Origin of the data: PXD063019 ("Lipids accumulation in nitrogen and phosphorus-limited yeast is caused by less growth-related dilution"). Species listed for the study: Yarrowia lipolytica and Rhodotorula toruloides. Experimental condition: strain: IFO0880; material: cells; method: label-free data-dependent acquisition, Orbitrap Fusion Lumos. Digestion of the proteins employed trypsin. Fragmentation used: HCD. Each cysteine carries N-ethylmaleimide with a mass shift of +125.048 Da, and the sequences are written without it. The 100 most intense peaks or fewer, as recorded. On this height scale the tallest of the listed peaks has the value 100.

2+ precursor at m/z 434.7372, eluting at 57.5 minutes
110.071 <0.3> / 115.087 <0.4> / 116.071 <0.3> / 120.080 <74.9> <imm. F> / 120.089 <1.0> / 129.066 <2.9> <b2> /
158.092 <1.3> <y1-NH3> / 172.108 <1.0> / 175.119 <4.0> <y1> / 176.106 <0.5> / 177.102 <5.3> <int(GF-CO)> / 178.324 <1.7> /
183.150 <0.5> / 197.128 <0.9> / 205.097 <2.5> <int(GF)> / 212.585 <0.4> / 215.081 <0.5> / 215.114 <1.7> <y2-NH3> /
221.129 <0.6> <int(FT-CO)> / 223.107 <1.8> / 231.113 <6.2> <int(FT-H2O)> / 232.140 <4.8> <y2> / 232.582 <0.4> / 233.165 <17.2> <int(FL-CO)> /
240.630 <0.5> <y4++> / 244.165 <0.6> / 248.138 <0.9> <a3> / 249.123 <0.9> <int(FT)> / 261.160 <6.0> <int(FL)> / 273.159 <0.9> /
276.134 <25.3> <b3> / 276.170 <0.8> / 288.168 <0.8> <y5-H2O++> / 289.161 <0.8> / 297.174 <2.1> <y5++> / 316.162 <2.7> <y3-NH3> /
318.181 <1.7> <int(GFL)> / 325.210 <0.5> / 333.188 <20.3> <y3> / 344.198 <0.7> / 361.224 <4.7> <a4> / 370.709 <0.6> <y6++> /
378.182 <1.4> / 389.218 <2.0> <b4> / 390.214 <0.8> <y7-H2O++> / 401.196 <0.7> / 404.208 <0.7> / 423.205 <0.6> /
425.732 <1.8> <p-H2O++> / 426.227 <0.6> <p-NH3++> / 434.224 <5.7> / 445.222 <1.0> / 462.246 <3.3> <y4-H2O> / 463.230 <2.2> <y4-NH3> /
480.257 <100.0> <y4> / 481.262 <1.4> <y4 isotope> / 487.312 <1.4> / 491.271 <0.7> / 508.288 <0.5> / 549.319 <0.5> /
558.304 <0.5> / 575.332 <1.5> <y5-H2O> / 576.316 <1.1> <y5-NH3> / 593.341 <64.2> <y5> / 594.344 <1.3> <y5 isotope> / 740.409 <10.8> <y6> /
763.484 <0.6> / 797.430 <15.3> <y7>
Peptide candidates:
1) AGFLFTGR (confidence 0.99)
Calculated mass: 867.4603 Da
Precursor error: -0.5 ppm
Share of listed intensity explained: 93%
Bond coverage: 7 of 7
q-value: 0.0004